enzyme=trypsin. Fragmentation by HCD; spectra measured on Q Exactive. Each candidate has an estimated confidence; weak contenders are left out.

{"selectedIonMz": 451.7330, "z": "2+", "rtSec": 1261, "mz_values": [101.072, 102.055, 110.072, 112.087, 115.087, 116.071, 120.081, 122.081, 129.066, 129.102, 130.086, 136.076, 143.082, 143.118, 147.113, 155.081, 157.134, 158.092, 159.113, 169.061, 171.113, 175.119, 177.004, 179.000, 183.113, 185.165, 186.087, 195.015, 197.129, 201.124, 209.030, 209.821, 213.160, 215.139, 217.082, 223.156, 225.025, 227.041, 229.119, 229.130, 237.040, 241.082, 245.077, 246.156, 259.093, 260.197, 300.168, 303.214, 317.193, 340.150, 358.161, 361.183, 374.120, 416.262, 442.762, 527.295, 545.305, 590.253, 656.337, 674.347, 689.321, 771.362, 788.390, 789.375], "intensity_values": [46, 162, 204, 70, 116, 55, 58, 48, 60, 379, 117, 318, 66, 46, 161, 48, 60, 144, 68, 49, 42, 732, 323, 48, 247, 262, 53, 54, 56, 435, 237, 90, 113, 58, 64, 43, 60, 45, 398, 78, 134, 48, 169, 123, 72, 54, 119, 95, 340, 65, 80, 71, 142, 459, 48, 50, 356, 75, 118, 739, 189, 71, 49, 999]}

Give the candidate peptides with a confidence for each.
IDEEVAAR
Confidence in the match: high, 99%
Alternative assignments: none close

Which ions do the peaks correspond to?
175.119: y1, 246.156: y2, 317.193: y3, 416.262: y4, 545.305: y5, 674.347: y6, 789.375: y7, 229.119: b2, 358.161: b3, 158.092: y1-NH3, 229.130: y2-NH3, 300.168: y3-NH3, 527.295: y5-H2O, 656.337: y6-H2O, 771.362: y7-H2O, 340.150: b3-H2O, 201.124: a2, 115.087: internal-AA-CO, 143.082: internal-AA, 143.118: internal-VA-CO, 171.113: internal-VA, 217.082: internal-DE-CO, 241.082: internal-EE-H2O, 245.077: internal-DE, 259.093: internal-EE, 374.120: internal-DEE, 102.055: Imm-E, 112.087: Imm-R-NH3

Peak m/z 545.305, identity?
Assignment for m/z 545.305: y5, i.e. the last 5 residues (EVAAR), charge 1+.

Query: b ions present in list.
b2 and b3.